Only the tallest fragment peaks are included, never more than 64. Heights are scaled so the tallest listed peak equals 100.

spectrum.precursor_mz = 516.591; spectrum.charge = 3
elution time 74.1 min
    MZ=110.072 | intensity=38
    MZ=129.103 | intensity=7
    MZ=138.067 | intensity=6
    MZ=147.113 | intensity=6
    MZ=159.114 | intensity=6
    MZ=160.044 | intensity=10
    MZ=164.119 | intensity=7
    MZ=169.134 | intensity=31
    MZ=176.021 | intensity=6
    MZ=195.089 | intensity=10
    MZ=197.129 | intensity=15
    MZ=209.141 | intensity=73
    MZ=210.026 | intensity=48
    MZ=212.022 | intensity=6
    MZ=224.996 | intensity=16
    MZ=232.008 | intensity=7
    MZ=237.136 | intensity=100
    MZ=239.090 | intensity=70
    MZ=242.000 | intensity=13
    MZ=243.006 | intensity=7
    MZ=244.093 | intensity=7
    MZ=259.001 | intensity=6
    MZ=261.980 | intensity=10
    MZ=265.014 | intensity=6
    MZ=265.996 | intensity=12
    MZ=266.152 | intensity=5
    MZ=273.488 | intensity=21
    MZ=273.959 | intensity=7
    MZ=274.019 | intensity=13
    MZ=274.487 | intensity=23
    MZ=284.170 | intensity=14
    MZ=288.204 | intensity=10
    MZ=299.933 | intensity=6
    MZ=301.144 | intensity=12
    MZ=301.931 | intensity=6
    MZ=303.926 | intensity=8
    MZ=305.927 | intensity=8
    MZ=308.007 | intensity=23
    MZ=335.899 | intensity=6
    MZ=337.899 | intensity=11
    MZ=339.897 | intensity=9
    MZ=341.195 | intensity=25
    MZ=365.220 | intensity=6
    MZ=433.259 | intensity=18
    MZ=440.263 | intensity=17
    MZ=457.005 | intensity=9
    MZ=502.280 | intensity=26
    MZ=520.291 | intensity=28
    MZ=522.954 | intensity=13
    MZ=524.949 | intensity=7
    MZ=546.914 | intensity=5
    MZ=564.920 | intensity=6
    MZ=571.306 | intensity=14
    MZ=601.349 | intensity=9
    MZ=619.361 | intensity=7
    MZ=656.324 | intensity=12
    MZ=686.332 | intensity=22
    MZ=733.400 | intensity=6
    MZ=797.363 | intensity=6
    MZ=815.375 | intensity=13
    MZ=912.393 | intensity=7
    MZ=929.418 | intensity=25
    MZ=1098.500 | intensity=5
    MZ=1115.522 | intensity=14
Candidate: HVPVSVNEDMVGHK
Probability correct: 99%
Alternatives: none
Modifications: none | Molecular formula: C66H106N20O21S | Monoisotopic mass: 1546.7562 Da | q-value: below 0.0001 | Residues the ladder does not order: H1-V2, P3-V4
Marked peaks: 110.072 [immonium H] | 129.103 [y1-H2O] | 147.113 [y1] | 169.134 [internal VP-CO] | 195.089 [internal GH] | 197.129 [internal VP] | 209.141 [a2] | 237.136 [b2] | 244.093 [internal NE] | 284.170 [y2] | 341.195 [y3] | 433.259 [b4] | 440.263 [y4] | 502.280 [b5-H2O] | 520.291 [b5] | 571.306 [y5] | 601.349 [b6-H2O] | 619.361 [b6] | 656.324 [y12 2+] | 686.332 [y6] | 733.400 [b7] | 797.363 [y7-H2O] | 815.375 [y7] | 912.393 [y8-NH3] | 929.418 [y8] | 1098.500 [y10-NH3] | 1115.522 [y10]

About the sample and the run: The enzyme used for digestion was trypsin. Measured on Q Exactive.